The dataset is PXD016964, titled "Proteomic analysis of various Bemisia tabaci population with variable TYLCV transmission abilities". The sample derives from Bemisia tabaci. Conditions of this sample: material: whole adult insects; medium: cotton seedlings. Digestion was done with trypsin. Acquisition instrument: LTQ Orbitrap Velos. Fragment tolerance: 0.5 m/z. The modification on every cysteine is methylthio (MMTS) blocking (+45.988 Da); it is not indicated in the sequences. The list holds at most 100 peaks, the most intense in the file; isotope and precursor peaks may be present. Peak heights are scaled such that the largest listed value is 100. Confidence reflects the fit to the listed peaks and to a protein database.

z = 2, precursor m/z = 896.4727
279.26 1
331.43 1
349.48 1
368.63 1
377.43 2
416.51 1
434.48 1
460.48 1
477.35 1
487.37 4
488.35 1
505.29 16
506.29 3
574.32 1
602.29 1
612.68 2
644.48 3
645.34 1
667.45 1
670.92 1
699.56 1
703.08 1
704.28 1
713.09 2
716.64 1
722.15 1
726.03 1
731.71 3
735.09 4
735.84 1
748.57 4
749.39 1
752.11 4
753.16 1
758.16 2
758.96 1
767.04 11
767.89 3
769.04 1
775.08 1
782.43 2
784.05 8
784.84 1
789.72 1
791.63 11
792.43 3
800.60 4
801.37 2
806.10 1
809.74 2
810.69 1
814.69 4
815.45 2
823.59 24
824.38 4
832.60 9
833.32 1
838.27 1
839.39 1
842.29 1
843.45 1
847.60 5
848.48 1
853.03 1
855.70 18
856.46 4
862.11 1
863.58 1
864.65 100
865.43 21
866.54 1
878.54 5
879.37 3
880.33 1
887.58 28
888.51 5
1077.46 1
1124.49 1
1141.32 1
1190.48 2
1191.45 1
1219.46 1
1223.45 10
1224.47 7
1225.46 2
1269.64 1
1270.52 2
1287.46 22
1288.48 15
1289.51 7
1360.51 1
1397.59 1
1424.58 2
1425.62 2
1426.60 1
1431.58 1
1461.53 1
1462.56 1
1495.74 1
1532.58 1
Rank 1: KPAAHPPTATM(ox)VNEAIK - 99%
Modified residues: oxidation on M11
Elemental formula: C78H130N22O24S
Monoisotopic mass: 1790.9349 Da
Mass error: -2.3 ppm
Intensity explained: 35%
Bonds covered: 7 of 16
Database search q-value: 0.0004
Matched peaks: 887.58 precursor-H2O++; 823.59 b16++ or y16-H2O++; 1287.46 y12; 505.29 b5; 1288.48 y12 isotope; 767.04 b15++; 832.60 y16++; 784.05 y15++; 487.37 b5-H2O; 748.57 y14++; 800.60 b8; 644.48 y12++; 506.29 b5 isotope; 1190.48 y11; 1191.45 y11 isotope